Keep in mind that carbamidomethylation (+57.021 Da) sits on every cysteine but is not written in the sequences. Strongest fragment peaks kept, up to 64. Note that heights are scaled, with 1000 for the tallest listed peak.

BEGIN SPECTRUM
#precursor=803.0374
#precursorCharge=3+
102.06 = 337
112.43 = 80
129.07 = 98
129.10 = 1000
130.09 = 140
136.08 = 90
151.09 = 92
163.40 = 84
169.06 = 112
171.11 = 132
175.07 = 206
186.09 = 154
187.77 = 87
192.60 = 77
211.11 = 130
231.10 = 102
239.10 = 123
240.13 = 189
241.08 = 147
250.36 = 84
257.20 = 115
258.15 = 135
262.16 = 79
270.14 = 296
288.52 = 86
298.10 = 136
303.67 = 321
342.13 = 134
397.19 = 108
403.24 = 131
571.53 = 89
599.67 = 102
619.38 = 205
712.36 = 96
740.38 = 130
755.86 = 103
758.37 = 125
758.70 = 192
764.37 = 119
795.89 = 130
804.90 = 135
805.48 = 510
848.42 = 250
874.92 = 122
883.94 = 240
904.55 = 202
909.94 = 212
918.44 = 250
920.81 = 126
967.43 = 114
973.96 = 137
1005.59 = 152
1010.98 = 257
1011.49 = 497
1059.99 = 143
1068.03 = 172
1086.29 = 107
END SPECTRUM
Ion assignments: none
Sequences that fit: none found
Observed mass: 2406.090 Da

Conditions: The sample comes from Homo sapiens. Sample details: material: cultured cells (cell line). Spectra were acquired on Q Exactive HF.